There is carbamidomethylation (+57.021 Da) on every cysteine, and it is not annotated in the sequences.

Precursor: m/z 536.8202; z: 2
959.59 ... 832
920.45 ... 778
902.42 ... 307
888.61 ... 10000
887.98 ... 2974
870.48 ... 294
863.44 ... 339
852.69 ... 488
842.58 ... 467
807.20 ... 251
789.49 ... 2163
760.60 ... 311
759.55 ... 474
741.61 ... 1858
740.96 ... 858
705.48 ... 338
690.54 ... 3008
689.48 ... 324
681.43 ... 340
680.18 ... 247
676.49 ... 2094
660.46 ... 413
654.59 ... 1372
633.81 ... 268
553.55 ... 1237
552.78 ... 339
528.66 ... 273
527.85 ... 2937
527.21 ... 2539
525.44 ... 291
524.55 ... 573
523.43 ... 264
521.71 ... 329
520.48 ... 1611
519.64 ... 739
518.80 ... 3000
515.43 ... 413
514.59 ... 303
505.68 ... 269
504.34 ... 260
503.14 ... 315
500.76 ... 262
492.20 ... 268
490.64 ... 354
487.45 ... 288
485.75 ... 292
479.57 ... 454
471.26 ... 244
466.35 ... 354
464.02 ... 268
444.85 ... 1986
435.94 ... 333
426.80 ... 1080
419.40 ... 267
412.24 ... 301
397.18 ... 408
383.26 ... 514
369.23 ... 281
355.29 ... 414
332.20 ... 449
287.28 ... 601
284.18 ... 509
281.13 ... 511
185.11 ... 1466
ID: IAFSTSSLLK[Label:13C(6)] - 99%
Elemental formula: C43[13C]6H83N11O15; Theoretical neutral mass: 1071.6271 Da; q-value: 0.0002; Observed mass: 1071.626 Da
What each peak is:
y(4) 466.35
y(5) +S 553.55
y(6) +T 654.59
y(7) +S 741.61
y(8) +F 888.61
y(8)^2 444.85
y(9) +A 959.59
b(2) +IA 185.11
b(3) +F 332.20
b(4) +S 419.40
b(5) +T 520.48
b(9) 920.45
b(7)-H2O 676.49
b(8)-H2O 789.49
precursor-H2O^2 527.85

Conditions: The sample under study is from Mus musculus. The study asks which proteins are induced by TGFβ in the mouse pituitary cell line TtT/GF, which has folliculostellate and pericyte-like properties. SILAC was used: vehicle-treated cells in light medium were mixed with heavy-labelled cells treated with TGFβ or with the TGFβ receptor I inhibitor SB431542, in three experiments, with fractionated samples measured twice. Experimental condition: strain: TtT/GF; material: cultured cells; silac mix: vehicle (light) and SB431542 TGFβ receptor I inhibitor (heavy); fraction: fraction 14. Proteins were cut into peptides with trypsin. Measurements were performed with LTQ Orbitrap as the instrument. Fragment m/z values are accurate only to about 0.5.